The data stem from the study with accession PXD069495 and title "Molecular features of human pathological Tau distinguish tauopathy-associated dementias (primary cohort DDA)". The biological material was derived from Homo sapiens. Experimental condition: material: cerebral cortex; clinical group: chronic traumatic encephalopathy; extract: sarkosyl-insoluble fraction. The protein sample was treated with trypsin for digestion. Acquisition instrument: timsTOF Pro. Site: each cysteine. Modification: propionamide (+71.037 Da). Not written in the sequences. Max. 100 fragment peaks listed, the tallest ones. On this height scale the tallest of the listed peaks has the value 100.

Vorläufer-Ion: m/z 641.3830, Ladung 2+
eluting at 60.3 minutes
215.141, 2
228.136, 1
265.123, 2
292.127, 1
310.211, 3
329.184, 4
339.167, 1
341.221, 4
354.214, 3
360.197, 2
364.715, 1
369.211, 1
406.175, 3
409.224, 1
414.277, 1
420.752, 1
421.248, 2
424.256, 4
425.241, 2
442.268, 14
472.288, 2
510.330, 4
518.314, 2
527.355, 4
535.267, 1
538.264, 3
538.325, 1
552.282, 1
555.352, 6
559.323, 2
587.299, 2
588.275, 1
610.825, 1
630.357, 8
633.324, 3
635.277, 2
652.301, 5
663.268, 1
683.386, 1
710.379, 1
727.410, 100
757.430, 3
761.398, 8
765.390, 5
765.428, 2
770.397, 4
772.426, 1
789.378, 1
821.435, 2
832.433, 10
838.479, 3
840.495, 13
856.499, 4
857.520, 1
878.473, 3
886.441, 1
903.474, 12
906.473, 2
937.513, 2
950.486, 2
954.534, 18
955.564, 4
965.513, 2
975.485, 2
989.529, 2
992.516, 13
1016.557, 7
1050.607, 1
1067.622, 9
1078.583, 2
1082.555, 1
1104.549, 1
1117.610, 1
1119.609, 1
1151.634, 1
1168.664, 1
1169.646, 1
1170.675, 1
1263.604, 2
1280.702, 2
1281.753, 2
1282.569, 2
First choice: ITLNLPASTPVR
Assignment confidence: 99%
Modified residues: none; Chemical formula: C57H100N16O17; Precursor error: +4.8 ppm
Peak annotations: 727.41 y7, 954.53 y9, 442.27 b4, 840.50 y8, 1067.62 y10, 630.36 y6, 555.35 b5, 341.22 internal-LNL, 329.18 internal-TLN, 527.36 a5, 424.26 b4-H2O, 354.21 y3-NH3, 310.21 b3-H2O, 472.29 y4, 559.32 y5, 1281.75 parent, 937.51 y9-NH3, 425.24 b4-NH3, 215.14 b2, 538.33 b5-NH3, 369.21 internal-LPAS, 1151.63 y11-NH3, 1050.61 y10-NH3, 228.14 internal-LN, 420.75 y8^2, 1168.66 y11, 710.38 y7-NH3